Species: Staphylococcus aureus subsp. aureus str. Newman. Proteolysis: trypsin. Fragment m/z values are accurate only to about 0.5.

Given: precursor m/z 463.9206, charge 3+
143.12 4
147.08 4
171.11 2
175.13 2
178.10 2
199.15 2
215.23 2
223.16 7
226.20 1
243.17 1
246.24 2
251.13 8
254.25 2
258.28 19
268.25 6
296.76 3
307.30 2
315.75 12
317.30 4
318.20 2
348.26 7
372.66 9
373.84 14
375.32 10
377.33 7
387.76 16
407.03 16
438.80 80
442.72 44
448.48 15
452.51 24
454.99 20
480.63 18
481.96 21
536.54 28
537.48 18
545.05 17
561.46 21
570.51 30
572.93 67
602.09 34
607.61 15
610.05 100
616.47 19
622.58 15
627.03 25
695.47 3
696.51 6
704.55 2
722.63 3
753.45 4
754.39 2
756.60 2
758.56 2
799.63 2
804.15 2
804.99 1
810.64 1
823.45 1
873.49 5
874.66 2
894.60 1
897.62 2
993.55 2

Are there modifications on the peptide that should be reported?
No reportable modification.

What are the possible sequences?
HIELSGHEGIAVK (99%)

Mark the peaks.
* 147.08 = y(1)
* 317.30 = y(3)
* 616.47 = y(6)
* 753.45 = y(7)
* 377.33 = y(7)++
* 897.62 = y(9)
* 570.51 = y(11)++
* 627.03 = y(12)++
* 251.13 = b(2)
* 387.76 = b(7)++
* 452.51 = b(8)++
* 480.63 = b(9)++
* 572.93 = b(11)++
* 622.58 = b(12)++
* 561.46 = y(11)-H2O++
* 223.16 = a(2)
* 754.39 = y(7) isotope

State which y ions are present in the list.
y1, y3, y6, y7, y9, y11 and y12.

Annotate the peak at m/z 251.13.
Peak at m/z 251.13, assigned b(2): the first 2 residues (HI), charge 1+.

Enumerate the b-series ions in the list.
b2, b7, b8, b9, b11 and b12.

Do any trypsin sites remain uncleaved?
No missed cleavages.